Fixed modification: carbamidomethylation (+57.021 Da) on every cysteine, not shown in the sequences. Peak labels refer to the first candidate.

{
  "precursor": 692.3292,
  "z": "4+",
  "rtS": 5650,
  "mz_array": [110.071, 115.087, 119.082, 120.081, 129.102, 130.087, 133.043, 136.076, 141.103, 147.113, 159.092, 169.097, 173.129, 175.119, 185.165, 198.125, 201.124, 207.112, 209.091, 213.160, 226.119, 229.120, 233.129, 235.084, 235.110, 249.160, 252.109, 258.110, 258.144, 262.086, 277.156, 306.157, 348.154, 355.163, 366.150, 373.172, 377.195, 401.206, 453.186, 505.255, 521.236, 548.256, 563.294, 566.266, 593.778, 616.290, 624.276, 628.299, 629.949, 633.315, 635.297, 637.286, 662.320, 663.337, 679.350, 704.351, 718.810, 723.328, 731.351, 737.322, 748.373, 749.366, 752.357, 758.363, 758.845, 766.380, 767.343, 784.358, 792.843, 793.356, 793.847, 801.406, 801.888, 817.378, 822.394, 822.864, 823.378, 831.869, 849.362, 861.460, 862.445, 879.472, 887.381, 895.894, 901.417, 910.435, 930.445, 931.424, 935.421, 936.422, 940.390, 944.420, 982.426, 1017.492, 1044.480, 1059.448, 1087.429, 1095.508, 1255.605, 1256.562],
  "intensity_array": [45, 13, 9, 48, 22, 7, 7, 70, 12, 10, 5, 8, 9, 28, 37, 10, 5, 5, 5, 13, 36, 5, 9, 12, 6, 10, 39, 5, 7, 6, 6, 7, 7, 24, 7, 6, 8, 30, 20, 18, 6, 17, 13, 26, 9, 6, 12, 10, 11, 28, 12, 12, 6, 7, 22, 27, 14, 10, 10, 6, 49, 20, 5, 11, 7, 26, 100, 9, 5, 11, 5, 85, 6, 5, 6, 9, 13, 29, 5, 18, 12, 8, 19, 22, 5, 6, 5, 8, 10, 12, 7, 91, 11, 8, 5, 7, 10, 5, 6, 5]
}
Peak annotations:
ion	m/z
y1 +R	175.119
y2 +M	306.157
y3 +A	377.195
y4 +Q	505.255
y5 +Q	633.315
y6 +A	704.351
y7 +P	801.406
y7^2	401.206
y8 +E	930.445
y9 +S	1017.492
y14^2	831.869
y15^2 +Q	895.894
y16^2 +P	944.420
y18^2 +SL	1044.480
b2 +NH	252.109
b3 +N	366.150
b4 +S	453.186
b5 +L	566.266
b6 +L	679.350
b7 +S	766.380
b8 +L	879.472
b11 +PQE[+21.9819]	1255.605
b11^2	628.299
b13^2 +PY	758.363
b14^2 +S	801.888
y5-17	616.290
y14-18^2	822.864
y15-17^2	887.381
y16-18^2	935.421
b2-17	235.084
b5-18	548.256
b6-17	662.320
b7-18	748.373
b7-17	749.366
b8-18	861.460
b8-17	862.445
b14-17^2	793.356
internal-PA-28	141.103
internal-PA	169.097
internal-SL-28	173.129
internal-PQ-28	198.125
internal-SL	201.124
internal-PQ	226.119
internal-PYS	348.154
imm. H	110.071
imm. F	120.081
imm. Y	136.076
Call: NHNSLLSLPQEPYSFSEPAQQAMR with a sodium ion in place of a proton (+21.982 Da) (unlocalised)
How sure: 90%
Precursor neutral mass: 2765.288 Da

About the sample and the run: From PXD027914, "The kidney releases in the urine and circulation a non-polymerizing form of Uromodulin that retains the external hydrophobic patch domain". Derived from Homo sapiens. Experimental condition: material: urine; method: Orbitrap Exploris 480, FAIMS 3 compensation voltages, 180 min gradient. Proteins were digested with trypsin. These are HCD spectra.